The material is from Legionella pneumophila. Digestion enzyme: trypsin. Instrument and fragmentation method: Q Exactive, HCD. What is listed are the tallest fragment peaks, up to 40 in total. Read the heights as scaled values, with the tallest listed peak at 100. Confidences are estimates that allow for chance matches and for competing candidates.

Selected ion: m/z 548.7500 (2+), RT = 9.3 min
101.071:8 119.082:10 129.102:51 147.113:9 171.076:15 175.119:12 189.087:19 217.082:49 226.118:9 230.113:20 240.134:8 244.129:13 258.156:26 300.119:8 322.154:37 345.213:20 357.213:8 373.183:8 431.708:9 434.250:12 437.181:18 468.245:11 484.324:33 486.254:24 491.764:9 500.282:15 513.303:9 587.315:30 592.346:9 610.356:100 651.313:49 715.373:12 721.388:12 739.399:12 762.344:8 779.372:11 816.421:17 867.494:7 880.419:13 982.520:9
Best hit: TDTQTIDM[Oxidation]R
Estimated confidence: almost certain
Matched intensity: 44% | Bond coverage: 6 of 8 | From protein: DUF808 domain-containing protein (JBJ86_07140, A0AAN5PHL3) | Protein positions: 122-130 | Protein's organism: Legionella pneumophila | Observed mass: 1095.485 Da | Residues the ladder does not order: T1-D2, T5-I6
What each peak is: 101.071 [imm. Q]; 175.119 [y1]; 189.087 [a2]; 217.082 [b2]; 258.156 [y2-CH4SO]; 300.119 [b3-H2O]; 322.154 [y2]; 373.183 [y3-CH4SO]; 431.708 [y7-H2O^2]; 437.181 [y3]; 587.315 [y5-CH4SO]; 651.313 [y5]; 715.373 [y6-CH4SO]; 762.344 [y6-NH3]; 779.372 [y6]; 816.421 [y7-CH4SO]; 880.419 [y7]